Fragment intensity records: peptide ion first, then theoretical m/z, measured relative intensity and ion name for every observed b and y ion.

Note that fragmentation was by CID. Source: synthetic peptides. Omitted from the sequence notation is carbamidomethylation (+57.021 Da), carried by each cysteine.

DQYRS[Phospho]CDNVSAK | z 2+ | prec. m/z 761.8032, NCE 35
704.290 ... 100 (y11^2) | 518.293 ... 50 (y5)
1005.313 ... 36 (b7) | 640.260 ... 28 (y10^2)
305.182 ... 24 (y3) | 1218.425 ... 24 (b9)
730.256 ... 18 (b5) | 563.257 ... 13 (b4)
793.351 ... 12 (y7) | 633.320 ... 10 (y6)
1119.356 ... 10 (b8) | 560.182 ... 7 (b8^2)
960.349 ... 7 (y8) | 1279.514 ... 7 (y10)
404.250 ... 6 (y4) | 558.729 ... 6 (y9^2)
688.750 ... 6 (b11^2) | 609.716 ... 5 (b9^2)
1376.494 ... 5 (b11) | 890.286 ... 4 (b6)
218.150 ... 3 (y2) | 244.093 ... 3 (b2)
1305.457 ... 3 (b10) | 503.160 ... 2 (b7^2)
653.232 ... 2 (b10^2) | 1116.450 ... 2 (y9)
407.156 ... 1 (b3)

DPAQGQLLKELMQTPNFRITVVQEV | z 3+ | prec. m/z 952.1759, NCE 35
1191.136 ... 100 (b21^2) | 1240.670 ... 82 (b22^2)
1304.699 ... 27 (b23^2) | 1141.602 ... 19 (b20^2)
1091.078 ... 15 (b19^2) | 777.403 ... 12 (b14^2)
474.256 ... 10 (y4) | 375.187 ... 6 (y3)
943.557 ... 6 (y8) | 1193.652 ... 6 (b11)
1301.721 ... 6 (y11) | 1034.536 ... 5 (b18^2)
701.888 ... 4 (y12^2) | 823.431 ... 4 (b8)
573.324 ... 3 (y5) | 662.850 ... 3 (b12^2)
765.917 ... 3 (y13^2) | 597.263 ... 2 (b6)
651.364 ... 2 (y11^2) | 674.372 ... 2 (y6)
726.879 ... 2 (b13^2) | 787.456 ... 2 (y7)
831.438 ... 2 (y14^2) | 887.980 ... 2 (y15^2)
1080.568 ... 2 (b10) | 1222.172 ... 2 (y21^2)
1324.693 ... 2 (b12) | 710.347 ... 1 (b7)
882.951 ... 1 (b16^2) | 1016.548 ... 1 (y17^2)
1370.247 ... 1 (y24^2) | 1402.769 ... 1 (y12)
1452.752 ... 1 (b13) | 1553.799 ... 1 (b14)

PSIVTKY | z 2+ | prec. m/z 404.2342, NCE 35
623.376 ... 100 (y5) | 626.387 ... 84 (b6)
510.292 ... 79 (y4) | 182.081 ... 75 (y1)
710.408 ... 69 (y6) | 185.092 ... 54 (b2)
298.176 ... 29 (b3) | 498.292 ... 24 (b5)
397.245 ... 22 (b4) | 411.224 ... 21 (y3)
310.176 ... 16 (y2) | 313.697 ... 10 (b6^2)
312.192 ... 2 (y5^2)

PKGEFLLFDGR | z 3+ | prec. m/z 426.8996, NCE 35
494.236 ... 100 (y4) | 393.231 ... 58 (b7^2)
672.372 ... 39 (b6) | 304.164 ... 36 (y5^2)
607.320 ... 36 (y5) | 336.689 ... 35 (b6^2)
347.167 ... 29 (y3) | 247.622 ... 22 (y4^2)
524.279 ... 17 (b9^2) | 232.140 ... 13 (y2)
527.272 ... 13 (y9^2) | 466.766 ... 11 (b8^2)
785.456 ... 9 (b7) | 412.219 ... 8 (b4)
559.287 ... 3 (b5) | 175.119 ... 2 (y1)
360.706 ... 2 (y6^2) | 498.761 ... 2 (y8^2)
226.155 ... 1 (b2) | 280.147 ... 1 (b5^2)
552.790 ... 1 (b10^2) | 591.319 ... 1 (y10^2)

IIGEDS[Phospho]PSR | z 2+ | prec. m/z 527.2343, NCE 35
827.293 ... 100 (y7) | 227.175 ... 25 (b2)
470.692 ... 21 (y8^2) | 359.204 ... 9 (y3)
641.229 ... 9 (y5) | 414.150 ... 5 (y7^2)
413.239 ... 4 (b4) | 284.197 ... 3 (b3)
385.639 ... 3 (y6^2) | 770.272 ... 3 (y6)
175.119 ... 2 (y1) | 940.377 ... 2 (y8)
262.151 ... 1 (y2) | 695.265 ... 1 (b6)
879.350 ... 1 (b8)

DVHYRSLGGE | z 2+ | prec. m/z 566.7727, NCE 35
459.725 ... 100 (y8^2) | 781.384 ... 32 (y7)
509.259 ... 29 (y9^2) | 493.246 ... 12 (b9^2)
618.321 ... 11 (y6) | 352.162 ... 10 (b3)
464.735 ... 9 (b8^2) | 436.225 ... 8 (b7^2)
918.443 ... 8 (y8) | 871.442 ... 7 (b7)
515.225 ... 5 (b4) | 671.326 ... 3 (b5)
262.103 ... 2 (y3) | 375.187 ... 2 (y4)
462.219 ... 2 (y5) | 758.358 ... 2 (b6)
928.464 ... 2 (b8)

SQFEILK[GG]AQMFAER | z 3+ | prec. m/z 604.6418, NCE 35
798.914 ... 100 (y12^2) | 522.267 ... 40 (y4)
653.308 ... 40 (y5) | 547.774 ... 35 (y8^2)
725.380 ... 29 (y11^2) | 718.377 ... 20 (b6)
660.858 ... 17 (y10^2) | 216.098 ... 16 (b2)
781.366 ... 16 (y6) | 375.199 ... 15 (y3)
426.705 ... 15 (y7^2) | 645.829 ... 15 (b10^2)
852.403 ... 15 (y7) | 580.309 ... 14 (b9^2)
492.209 ... 9 (b4) | 719.363 ... 9 (b11^2)
960.515 ... 9 (b7) | 363.166 ... 5 (b3)
391.187 ... 5 (y6^2) | 304.162 ... 4 (y2)
480.761 ... 4 (b7^2) | 516.280 ... 4 (b8^2)
754.882 ... 3 (b12^2) | 1031.552 ... 3 (b8)
327.157 ... 2 (y5^2) | 819.403 ... 2 (b13^2)
175.119 ... 1 (y1) | 261.637 ... 1 (y4^2)
1094.541 ... 1 (y8)

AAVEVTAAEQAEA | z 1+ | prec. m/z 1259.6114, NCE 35
1041.521 ... 100 (b11) | 1170.564 ... 89 (b12)
970.484 ... 39 (b10) | 842.425 ... 28 (b9)
713.383 ... 14 (b8) | 642.346 ... 6 (b7)
1117.537 ... 1 (y11)

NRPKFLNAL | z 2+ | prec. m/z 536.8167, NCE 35
271.151 ... 100 (b2) | 756.452 ... 67 (b6)
471.269 ... 60 (b8^2) | 802.482 ... 52 (y7)
643.367 ... 44 (b5) | 496.299 ... 40 (b4)
435.751 ... 22 (b7^2) | 378.729 ... 15 (b6^2)
870.494 ... 11 (b7) | 317.182 ... 9 (y3)
430.266 ... 9 (y4) | 203.139 ... 7 (y2)
577.334 ... 6 (y5) | 368.204 ... 5 (b3)
322.187 ... 2 (b5^2) | 401.745 ... 2 (y7^2)
941.532 ... 2 (b8)